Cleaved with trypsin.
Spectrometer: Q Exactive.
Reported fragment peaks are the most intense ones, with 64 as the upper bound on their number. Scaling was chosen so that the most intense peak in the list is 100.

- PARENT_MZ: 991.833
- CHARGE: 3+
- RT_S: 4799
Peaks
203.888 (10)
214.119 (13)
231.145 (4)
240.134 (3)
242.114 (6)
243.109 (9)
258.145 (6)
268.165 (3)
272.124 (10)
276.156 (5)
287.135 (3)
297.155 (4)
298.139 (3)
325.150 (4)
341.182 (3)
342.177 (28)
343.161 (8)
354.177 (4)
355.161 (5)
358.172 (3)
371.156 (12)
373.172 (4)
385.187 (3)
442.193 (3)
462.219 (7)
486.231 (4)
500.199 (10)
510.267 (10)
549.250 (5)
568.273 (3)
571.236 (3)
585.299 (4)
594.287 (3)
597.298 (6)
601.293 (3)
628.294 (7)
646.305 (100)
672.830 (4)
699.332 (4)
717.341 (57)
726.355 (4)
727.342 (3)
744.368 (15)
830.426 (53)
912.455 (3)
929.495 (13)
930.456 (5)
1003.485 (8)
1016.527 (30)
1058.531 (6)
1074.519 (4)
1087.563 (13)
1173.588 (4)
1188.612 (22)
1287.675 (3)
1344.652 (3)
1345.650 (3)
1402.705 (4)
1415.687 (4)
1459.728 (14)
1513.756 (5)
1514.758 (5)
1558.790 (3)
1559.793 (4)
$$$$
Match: VNQPASFSVQTNAAVGDVTASVIAPSGEEK (99%)
Elemental formula: C127H205N35O47
Cleavages seen: 21 of 29
Order not shown by the fragments: V1-N2, P4-A5, S8-Q10, T11-A13, G27-E28, E29-K30
Peak labels: 214.119 = b_2+, 242.114 = PSG internal, 243.109 = NQ internal, 258.145 = y_2-H2O+, 272.124 = VGD internal, 276.156 = y_2+, 287.135 = TNA internal, 297.155 = QPA internal, 325.150 = b_3-NH3+, 342.177 = b_3+, 343.161 = AVGD internal, 358.172 = TNAA internal, 371.156 = PSGE internal, 373.172 = GDVT internal, 462.219 = y_4+, 500.199 = PSGEE internal, 510.267 = b_5+, 549.250 = y_5+, 597.298 = b_6+, 628.294 = y_6-H2O+, 646.305 = y_6+, 699.332 = y_7-H2O+, 717.341 = y_7+, 726.355 = b_7-H2O+, 727.342 = b_7-NH3+, 744.368 = b_7+, 830.426 = y_8+, 912.455 = b_9-H2O+, 929.495 = y_9+, 1016.527 = y_10+, 1058.531 = b_10+, 1087.563 = y_11+, 1188.612 = y_12+, 1287.675 = y_13+, 1344.652 = b_13+, 1345.650 = b_13+ isotope, 1402.705 = y_14+, 1415.687 = b_14+, 1459.728 = y_15+, 1514.758 = b_15+, 1558.790 = y_16+, 1559.793 = y_16+ isotope